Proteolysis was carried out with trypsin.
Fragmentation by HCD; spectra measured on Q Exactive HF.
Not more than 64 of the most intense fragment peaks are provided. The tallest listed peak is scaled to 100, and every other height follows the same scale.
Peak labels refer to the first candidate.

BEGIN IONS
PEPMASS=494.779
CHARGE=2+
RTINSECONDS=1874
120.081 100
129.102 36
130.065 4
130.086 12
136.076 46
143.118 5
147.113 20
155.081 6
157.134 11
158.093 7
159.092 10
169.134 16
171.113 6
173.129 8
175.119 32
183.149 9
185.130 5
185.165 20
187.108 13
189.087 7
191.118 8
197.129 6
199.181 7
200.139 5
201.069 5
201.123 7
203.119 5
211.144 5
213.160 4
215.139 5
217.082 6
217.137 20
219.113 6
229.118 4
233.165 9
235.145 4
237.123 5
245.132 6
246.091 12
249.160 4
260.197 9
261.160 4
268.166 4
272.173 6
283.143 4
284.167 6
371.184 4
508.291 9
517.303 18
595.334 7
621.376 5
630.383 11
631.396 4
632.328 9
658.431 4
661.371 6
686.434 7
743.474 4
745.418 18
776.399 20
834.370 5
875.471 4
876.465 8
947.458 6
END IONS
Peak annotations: 147.113 is y1 +K, 260.197 is y2 +I, 517.303 is y4 +EQ, 630.383 is y5 +L, 743.474 is y6 +I, 246.091 is b2 +MN, 129.102 is y1-H2O, 130.086 is y1-NH3
Best hit: MNILEQIK - high, 90%
PTMs: none; Theoretical neutral mass: 987.5423 Da; Intensity explained: 18%; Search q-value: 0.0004; Residues whose order the peaks leave open: M1-N2, E5-Q6